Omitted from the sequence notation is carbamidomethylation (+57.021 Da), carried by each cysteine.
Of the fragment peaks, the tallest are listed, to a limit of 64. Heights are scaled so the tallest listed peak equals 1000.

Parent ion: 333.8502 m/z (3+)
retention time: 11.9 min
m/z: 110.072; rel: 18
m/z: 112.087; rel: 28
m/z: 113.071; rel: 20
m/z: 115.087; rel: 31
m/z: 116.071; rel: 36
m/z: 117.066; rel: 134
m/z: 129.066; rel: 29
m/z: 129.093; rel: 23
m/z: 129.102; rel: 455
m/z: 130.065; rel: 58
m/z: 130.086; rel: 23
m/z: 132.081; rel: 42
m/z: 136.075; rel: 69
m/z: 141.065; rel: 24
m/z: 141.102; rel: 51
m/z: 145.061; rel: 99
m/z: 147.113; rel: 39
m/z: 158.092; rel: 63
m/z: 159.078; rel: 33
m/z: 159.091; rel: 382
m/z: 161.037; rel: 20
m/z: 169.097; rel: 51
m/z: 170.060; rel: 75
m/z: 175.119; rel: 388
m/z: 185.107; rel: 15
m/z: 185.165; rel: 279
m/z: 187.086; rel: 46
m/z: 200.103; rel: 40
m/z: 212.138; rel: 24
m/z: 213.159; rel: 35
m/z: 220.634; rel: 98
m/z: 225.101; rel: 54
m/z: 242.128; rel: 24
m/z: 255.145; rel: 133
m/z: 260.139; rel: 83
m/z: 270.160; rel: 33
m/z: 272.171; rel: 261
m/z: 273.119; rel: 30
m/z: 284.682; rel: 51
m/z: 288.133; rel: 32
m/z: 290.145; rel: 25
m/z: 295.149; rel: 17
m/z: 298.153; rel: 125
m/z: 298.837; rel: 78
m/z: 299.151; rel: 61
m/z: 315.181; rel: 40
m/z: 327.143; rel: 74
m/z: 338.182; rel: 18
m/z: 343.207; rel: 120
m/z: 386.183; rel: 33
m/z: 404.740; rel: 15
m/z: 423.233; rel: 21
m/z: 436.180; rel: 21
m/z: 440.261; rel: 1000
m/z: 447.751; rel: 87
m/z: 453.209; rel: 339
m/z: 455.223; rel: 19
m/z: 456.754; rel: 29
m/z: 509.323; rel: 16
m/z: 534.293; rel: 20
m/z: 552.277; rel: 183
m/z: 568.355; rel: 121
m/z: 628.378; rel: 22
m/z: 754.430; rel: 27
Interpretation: SGTWKPAPR
Confidence: firm, 99%
Precursor mass error: -1.0 ppm
Share of listed intensity explained: 57%
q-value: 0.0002
Protein match: C3/C5 convertase (LOC106563698, A0A1S3L2E5)
Residues: 75-83
What each peak is:
mz,ion
175.119,y1
272.171,y2
343.207,y3
440.261,y4
220.634,y4++
568.355,y5
284.682,y5++
754.430,y6
456.754,y8++
145.061,b2
158.092,y1-NH3
255.145,y2-NH3
423.233,y4-NH3
447.751,y8-H2O++
117.066,a2
141.065,int(GT-H2O)
141.102,int(PA-CO)
159.078,int(GT)
169.097,int(PA)
260.139,int(TW-CO)
288.133,int(TW)
315.181,int(WK)
112.087,immonium R-NH3
159.091,immonium W

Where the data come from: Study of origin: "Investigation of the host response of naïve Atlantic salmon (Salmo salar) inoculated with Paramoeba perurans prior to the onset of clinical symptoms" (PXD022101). The sample is from Salmo salar. The proteins were cleaved with trypsin. Tandem mass spectra were obtained on Q Exactive by means of HCD fragmentation.